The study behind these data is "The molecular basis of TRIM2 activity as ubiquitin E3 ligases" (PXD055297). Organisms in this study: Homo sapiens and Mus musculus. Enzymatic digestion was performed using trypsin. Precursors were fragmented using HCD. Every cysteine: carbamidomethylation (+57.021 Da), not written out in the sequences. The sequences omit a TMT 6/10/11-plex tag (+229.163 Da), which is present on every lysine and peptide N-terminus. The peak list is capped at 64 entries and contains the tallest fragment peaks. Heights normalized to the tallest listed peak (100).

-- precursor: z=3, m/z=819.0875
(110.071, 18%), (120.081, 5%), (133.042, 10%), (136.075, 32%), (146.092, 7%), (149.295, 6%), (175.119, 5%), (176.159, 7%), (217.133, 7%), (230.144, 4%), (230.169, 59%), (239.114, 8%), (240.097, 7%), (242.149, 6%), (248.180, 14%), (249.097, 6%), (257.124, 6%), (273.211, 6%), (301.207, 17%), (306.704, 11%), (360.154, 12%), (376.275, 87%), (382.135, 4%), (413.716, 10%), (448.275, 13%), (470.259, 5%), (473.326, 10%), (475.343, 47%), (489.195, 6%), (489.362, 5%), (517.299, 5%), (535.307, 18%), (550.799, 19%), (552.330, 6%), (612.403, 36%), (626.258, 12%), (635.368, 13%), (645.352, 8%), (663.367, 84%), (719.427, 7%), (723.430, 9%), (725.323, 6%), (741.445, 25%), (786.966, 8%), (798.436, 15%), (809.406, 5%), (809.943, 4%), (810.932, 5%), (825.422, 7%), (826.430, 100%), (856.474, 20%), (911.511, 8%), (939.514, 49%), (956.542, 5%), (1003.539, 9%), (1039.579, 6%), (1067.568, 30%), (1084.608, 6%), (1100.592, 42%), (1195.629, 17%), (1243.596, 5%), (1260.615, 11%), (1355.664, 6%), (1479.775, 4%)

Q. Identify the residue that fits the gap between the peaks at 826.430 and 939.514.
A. A gap of 113.084 fits leucine or isoleucine (L/I), residue mass 113.084.

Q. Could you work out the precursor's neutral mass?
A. From (m/z − 1.00728) × 3 we get 2454.241 Da.

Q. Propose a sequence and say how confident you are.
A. AFSQYLQQCPFDEHVK
Probability correct: 0.99

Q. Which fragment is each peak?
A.
mz,ion
376.275,y(1)
475.343,y(2)
612.403,y(3)
306.704,y(3)++
741.445,y(4)
856.474,y(5)
1003.539,y(6)
1100.592,y(7)
550.799,y(7)++
1260.615,y(8)
301.207,b(1)
448.275,b(2)
535.307,b(3)
663.367,b(4)
826.430,b(5)
939.514,b(6)
1067.568,b(7)
1195.629,b(8)
1355.664,b(9)
723.430,y(4)-H2O
1243.596,y(8)-NH3
517.299,b(3)-H2O
645.352,b(4)-H2O
809.406,b(5)-NH3
273.211,a(1)
635.368,a(4)
798.436,a(5)
911.511,a(6)
1039.579,a(7)
242.149,LQ internal
257.124,QQ internal
360.154,PFD internal
382.135,DEH internal
489.195,PFDE internal
626.258,PFDEH internal
725.323,PFDEHV internal
110.071,imm H
120.081,imm F
133.042,imm C(cam)
136.075,imm Y
230.169,intact tag

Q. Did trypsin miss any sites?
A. It has none.